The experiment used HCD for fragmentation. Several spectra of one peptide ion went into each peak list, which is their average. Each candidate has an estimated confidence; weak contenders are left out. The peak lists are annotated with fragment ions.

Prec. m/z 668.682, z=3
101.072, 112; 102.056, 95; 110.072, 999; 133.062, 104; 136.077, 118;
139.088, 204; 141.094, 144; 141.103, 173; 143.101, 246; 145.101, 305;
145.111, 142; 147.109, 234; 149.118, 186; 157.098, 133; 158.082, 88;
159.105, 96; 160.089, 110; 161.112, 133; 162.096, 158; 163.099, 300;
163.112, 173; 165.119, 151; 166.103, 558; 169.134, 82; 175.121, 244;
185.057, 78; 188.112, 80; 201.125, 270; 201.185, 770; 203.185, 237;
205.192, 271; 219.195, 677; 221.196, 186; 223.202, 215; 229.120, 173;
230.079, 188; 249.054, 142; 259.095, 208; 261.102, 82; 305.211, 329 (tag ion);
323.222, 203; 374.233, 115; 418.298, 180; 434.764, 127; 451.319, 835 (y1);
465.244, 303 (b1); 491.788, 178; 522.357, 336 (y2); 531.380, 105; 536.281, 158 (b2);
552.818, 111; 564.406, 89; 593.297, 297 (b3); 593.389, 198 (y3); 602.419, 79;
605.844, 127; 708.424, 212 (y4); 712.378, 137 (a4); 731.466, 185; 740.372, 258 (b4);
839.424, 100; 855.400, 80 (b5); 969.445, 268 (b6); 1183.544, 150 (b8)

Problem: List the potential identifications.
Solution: {"[+304.2054]-C[+57.0215]AGFN[+0.9840]NVDLDAAK[+304.2054]": 0.90, "[+304.2054]-C[+57.0215]AGFNN[+0.9840]VDLDAAK[+304.2054]": 0.10}
The site of the modification is ambiguous.

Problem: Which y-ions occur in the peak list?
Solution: y1, y2, y3 and y4.

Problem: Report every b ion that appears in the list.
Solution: b1, b2, b3, b4, b5, b6 and b8.